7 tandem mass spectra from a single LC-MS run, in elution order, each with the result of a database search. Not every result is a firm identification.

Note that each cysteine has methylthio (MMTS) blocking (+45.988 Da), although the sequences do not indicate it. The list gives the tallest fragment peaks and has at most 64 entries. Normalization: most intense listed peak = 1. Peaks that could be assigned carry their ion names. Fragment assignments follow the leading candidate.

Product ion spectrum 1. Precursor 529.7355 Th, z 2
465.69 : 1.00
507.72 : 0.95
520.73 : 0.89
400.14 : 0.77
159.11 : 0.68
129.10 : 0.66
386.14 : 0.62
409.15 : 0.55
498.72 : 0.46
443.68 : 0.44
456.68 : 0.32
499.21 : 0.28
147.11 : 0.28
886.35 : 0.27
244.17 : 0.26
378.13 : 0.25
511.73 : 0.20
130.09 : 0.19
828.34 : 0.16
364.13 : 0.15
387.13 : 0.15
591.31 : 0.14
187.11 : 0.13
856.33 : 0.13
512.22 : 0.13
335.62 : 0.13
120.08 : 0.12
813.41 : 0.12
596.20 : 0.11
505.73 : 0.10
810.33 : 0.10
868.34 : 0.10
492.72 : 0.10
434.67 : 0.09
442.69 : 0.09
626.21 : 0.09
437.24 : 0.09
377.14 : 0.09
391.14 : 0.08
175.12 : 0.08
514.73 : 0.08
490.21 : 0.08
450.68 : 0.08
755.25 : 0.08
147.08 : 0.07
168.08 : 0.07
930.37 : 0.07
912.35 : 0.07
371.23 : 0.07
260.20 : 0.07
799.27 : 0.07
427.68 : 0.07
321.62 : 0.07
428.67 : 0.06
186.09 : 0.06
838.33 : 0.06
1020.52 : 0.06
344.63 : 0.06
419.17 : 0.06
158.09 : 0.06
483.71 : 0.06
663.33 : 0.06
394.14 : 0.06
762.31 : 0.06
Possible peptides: unassigned
Precursor neutral mass: 1057.456 Da

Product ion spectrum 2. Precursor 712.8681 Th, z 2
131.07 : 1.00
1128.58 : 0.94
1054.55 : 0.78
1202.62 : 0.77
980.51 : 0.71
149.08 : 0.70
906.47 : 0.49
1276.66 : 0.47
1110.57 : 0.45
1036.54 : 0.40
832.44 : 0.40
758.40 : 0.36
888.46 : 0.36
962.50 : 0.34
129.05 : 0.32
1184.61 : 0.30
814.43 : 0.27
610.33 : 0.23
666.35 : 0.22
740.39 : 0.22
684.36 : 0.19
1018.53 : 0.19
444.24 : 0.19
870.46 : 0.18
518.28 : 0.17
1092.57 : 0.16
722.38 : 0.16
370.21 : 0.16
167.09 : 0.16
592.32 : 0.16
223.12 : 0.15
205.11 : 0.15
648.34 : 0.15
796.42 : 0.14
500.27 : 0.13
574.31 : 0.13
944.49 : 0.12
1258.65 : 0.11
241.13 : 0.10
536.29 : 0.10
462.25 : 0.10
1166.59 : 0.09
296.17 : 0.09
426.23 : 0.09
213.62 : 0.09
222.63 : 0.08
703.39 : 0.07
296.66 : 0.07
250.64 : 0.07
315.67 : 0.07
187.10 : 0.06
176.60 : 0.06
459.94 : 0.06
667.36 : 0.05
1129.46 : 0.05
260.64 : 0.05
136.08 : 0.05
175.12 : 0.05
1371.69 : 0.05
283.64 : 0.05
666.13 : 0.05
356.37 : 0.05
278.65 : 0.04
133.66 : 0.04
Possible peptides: unknown
Precursor neutral mass: 1423.722 Da

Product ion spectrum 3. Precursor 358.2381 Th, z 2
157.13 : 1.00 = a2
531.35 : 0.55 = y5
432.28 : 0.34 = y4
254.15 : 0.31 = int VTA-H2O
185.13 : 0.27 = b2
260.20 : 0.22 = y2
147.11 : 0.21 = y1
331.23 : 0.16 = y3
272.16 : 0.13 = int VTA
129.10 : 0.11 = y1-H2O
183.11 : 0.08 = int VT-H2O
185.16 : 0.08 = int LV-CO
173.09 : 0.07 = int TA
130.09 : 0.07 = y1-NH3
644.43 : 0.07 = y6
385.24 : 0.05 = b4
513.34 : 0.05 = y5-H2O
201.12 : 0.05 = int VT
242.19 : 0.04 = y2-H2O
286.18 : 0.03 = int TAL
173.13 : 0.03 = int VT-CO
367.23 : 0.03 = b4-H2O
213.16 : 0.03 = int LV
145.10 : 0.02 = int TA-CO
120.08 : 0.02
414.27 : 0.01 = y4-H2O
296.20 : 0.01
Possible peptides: {"ALVTALK": 0.99}
Modified residues: none; Calculated monoisotopic mass: 714.4640 Da; Precursor neutral mass: 714.462 Da

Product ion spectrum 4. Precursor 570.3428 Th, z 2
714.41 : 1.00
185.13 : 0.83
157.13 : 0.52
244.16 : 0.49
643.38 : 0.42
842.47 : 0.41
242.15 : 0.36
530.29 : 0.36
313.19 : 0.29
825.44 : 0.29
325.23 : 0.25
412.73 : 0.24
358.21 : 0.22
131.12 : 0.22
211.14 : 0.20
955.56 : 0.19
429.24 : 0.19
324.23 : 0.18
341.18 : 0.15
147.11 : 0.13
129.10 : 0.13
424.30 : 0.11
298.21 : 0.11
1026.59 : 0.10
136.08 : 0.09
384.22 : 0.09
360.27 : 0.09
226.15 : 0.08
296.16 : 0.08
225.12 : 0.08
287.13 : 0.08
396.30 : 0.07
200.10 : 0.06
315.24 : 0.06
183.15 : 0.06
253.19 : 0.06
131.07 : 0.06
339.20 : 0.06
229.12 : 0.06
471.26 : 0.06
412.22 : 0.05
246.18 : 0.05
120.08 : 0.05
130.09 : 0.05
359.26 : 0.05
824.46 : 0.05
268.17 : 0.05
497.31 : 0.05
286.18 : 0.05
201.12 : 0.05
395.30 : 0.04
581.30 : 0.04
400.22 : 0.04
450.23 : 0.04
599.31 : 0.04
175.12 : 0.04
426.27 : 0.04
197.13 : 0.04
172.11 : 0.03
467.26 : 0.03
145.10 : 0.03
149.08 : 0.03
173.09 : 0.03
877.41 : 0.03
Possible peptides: unidentified
Precursor neutral mass: 1138.671 Da

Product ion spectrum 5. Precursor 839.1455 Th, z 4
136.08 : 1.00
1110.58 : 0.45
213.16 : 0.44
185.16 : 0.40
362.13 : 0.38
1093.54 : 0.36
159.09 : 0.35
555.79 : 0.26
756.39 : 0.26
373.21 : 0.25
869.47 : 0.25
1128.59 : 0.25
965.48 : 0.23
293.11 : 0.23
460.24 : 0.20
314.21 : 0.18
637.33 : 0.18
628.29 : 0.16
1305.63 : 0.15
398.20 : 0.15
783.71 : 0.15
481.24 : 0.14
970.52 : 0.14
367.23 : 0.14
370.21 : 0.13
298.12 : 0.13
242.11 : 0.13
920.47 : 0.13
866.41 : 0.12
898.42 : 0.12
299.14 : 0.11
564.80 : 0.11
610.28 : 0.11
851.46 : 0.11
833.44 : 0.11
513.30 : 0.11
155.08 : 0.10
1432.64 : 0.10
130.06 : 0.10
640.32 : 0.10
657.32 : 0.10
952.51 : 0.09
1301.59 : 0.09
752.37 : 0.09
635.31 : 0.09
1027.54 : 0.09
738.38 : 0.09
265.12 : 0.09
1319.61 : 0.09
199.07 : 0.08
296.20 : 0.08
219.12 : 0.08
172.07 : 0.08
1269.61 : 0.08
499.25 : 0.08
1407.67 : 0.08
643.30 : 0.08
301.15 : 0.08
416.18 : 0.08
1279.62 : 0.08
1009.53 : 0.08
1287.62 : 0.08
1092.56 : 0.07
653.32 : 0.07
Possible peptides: unknown
Precursor neutral mass: 3352.553 Da

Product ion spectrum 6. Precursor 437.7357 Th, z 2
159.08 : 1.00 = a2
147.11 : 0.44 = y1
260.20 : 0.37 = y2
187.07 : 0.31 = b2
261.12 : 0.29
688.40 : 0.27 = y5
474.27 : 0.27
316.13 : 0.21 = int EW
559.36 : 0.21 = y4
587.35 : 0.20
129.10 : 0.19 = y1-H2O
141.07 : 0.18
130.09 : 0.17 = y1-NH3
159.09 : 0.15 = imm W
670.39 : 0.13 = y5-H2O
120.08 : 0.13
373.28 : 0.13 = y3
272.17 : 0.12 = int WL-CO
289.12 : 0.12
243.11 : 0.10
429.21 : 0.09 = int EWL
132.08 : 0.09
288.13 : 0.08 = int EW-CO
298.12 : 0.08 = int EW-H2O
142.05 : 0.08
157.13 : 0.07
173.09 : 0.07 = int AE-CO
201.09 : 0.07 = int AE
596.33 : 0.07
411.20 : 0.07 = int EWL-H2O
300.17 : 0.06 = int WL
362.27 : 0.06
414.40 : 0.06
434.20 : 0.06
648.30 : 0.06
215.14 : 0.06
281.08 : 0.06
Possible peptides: {"DAEWLLK": 0.90}
Modified residues: none; Calculated monoisotopic mass: 873.4596 Da; Precursor neutral mass: 873.457 Da

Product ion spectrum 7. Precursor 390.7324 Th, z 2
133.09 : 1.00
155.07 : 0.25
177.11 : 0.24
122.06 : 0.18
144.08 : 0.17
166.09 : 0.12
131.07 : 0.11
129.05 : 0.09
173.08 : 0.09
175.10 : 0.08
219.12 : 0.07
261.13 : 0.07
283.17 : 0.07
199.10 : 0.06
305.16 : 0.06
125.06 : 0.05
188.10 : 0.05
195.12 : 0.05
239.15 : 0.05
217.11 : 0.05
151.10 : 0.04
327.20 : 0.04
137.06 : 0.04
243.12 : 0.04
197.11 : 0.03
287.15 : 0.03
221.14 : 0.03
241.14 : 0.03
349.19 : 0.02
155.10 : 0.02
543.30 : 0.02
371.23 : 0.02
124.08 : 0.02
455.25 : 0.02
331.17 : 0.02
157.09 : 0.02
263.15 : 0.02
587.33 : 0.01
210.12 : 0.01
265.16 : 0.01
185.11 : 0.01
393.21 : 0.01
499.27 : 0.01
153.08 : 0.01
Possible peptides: no reliable match
Precursor neutral mass: 779.450 Da

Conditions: organism=Marchantia polymorpha. Digestion protease: trypsin. How were the spectra acquired? On Orbitrap Exploris 480, using HCD.